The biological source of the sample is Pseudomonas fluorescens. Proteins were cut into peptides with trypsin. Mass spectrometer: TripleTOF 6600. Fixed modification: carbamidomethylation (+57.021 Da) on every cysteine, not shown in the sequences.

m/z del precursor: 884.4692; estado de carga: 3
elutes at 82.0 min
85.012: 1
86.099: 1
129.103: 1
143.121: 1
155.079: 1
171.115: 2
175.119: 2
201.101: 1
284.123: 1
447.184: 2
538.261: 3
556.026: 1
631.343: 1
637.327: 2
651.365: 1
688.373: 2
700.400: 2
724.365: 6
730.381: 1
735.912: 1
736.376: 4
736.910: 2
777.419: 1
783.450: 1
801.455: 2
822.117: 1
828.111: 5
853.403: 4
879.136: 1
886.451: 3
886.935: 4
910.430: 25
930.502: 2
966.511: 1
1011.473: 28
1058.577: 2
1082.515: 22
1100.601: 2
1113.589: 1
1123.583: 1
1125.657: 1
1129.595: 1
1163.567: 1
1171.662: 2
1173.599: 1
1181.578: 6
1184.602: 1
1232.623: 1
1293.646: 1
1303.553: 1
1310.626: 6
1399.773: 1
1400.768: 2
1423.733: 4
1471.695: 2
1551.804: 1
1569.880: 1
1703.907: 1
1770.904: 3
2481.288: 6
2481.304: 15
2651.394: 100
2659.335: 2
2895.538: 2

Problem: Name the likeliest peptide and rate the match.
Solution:
* VAPGEYLKIEKLEVATGESVTFDR, very strong

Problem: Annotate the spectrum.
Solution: a2 at 143.121; b2 at 171.115; y1 at 175.119; internal PGE at 284.123; y4 at 538.261; y5 at 637.327; y6 at 724.365; b7 at 730.381; b13^2+ at 735.912; y7 at 853.403; y8 at 910.430; y9 at 1011.473; y10 at 1082.515; b10 at 1100.601; y11-H2O at 1163.567; y11 at 1181.578; y22-NH3^2+ at 1232.623; y12 at 1310.626; y14 at 1551.804; b14 at 1569.880; y22 at 2481.288; prec at 2651.394

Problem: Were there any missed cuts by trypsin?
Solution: 2 in total, after K8 and K11.

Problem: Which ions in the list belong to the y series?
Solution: y1, y4, y5, y6, y7, y8, y9, y10, y11, y12, y14 and y22.

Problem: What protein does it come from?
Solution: Large ribosomal subunit protein bL21 (rplU, C3K1X8), residues 15 to 38.

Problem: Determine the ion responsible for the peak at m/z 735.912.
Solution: m/z 735.912: b13^2+, the first 13 residues (VAPGEYLKIEKLE), charge 2+.